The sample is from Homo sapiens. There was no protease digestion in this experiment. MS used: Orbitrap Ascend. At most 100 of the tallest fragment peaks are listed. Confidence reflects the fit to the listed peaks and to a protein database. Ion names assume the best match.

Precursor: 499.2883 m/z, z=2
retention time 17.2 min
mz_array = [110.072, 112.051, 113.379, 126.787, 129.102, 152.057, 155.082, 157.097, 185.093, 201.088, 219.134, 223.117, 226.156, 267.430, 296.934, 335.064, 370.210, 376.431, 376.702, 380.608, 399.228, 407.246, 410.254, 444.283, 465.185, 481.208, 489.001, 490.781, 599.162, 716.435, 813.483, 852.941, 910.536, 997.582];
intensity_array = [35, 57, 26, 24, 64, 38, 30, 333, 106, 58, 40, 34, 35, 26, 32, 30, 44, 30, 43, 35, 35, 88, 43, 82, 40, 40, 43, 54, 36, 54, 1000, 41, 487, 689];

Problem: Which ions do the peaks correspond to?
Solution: 219.134: y2 +SL | 444.283: y4 +PK | 716.435: y7 +SGK | 813.483: y8 +P | 407.246: y8^2+ | 910.536: y9 +P | 185.093: b2 +SP | 157.097: a2 | 490.781: precursor-NH3^2+ | 226.156: internal KP | 370.210: internal PSGK

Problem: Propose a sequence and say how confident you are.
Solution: SPPSGKPKSL
Probability correct: 0.99

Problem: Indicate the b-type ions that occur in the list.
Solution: b2.

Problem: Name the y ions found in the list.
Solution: y2, y4, y7, y8 and y9.

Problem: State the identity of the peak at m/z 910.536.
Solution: The peak at m/z 910.536 is the ion y9, which here means the last 9 residues (PPSGKPKSL), charge 1+.